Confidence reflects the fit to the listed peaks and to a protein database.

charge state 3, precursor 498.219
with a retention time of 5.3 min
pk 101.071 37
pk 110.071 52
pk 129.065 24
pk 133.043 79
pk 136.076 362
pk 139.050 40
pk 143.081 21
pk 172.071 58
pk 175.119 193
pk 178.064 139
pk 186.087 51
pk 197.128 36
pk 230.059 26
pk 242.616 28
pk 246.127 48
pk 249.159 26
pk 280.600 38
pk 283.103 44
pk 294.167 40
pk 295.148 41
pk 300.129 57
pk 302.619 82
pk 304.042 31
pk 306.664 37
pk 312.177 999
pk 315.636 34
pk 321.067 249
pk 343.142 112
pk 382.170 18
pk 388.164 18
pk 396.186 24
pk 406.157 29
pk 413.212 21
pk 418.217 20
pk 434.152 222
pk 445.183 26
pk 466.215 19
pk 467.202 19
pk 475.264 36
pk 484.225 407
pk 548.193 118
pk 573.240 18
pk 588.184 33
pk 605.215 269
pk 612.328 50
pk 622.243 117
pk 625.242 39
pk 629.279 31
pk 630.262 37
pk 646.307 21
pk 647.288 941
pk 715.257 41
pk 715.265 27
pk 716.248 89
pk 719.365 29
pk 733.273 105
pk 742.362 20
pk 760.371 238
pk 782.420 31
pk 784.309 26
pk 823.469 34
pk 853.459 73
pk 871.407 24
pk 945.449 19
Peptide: C[Carbamidomethyl]C[Carbamidomethyl]INGQIYGDHR 99%
Modified residues: carbamidomethylation on C1 and carbamidomethylation on C2 | Theoretical neutral mass: 1491.6347 Da | Bond coverage: 9 of 11 | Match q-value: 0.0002 | Observed mass: 1491.635 Da | Stretches of unproven order: G9-D10
Explained peaks:
pk 101.071 37 [immonium Q]
pk 110.071 52 [immonium H]
pk 129.065 24 [?]
pk 133.043 79 [a1]
pk 136.076 362 [immonium Y]
pk 139.050 40 [?]
pk 143.081 21 [?]
pk 172.071 58 [internal NG]
pk 175.119 193 [y1]
pk 178.064 139 [?]
pk 186.087 51 [internal GQ]
pk 197.128 36 [?]
pk 230.059 26 [?]
pk 242.616 28 [y4(2+)]
pk 246.127 48 [?]
pk 249.159 26 [?]
pk 280.600 38 [?]
pk 283.103 44 [?]
pk 294.167 40 [y2-H2O]
pk 295.148 41 [y2-NH3]
pk 300.129 57 [internal NGQ]
pk 302.619 82 [?]
pk 304.042 31 [?]
pk 306.664 37 [?]
pk 312.177 999 [y2]
pk 315.636 34 [y5-NH3(2+)]
pk 321.067 249 [b2]
pk 343.142 112 [?]
pk 382.170 18 [?]
pk 388.164 18 [internal C[Carbamidomethyl]IN]
pk 396.186 24 [?]
pk 406.157 29 [a3]
pk 413.212 21 [internal INGQ]
pk 418.217 20 [?]
pk 434.152 222 [b3]
pk 445.183 26 [internal C[Carbamidomethyl]ING]
pk 466.215 19 [y4-H2O]
pk 467.202 19 [y4-NH3]
pk 475.264 36 [?]
pk 484.225 407 [y4]
pk 548.193 118 [b4]
pk 573.240 18 [?]
pk 588.184 33 [b5-NH3]
pk 605.215 269 [b5]
pk 612.328 50 [?]
pk 622.243 117 [?]
pk 625.242 39 [?]
pk 629.279 31 [y5-H2O]
pk 630.262 37 [y5-NH3]
pk 646.307 21 [?]
pk 647.288 941 [y5]
pk 715.257 41 [?]
pk 715.265 27 [b6-H2O]
pk 716.248 89 [b6-NH3]
pk 719.365 29 [?]
pk 733.273 105 [b6]
pk 742.362 20 [y6-H2O]
pk 760.371 238 [y6]
pk 782.420 31 [?]
pk 784.309 26 [?]
pk 823.469 34 [?]
pk 853.459 73 [?]
pk 871.407 24 [y7-NH3]
pk 945.449 19 [y8]

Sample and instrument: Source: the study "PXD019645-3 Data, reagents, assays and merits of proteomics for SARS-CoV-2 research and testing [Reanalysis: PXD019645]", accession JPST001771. Protein digestion was performed with trypsin. Instrument used: Orbitrap Fusion Lumos.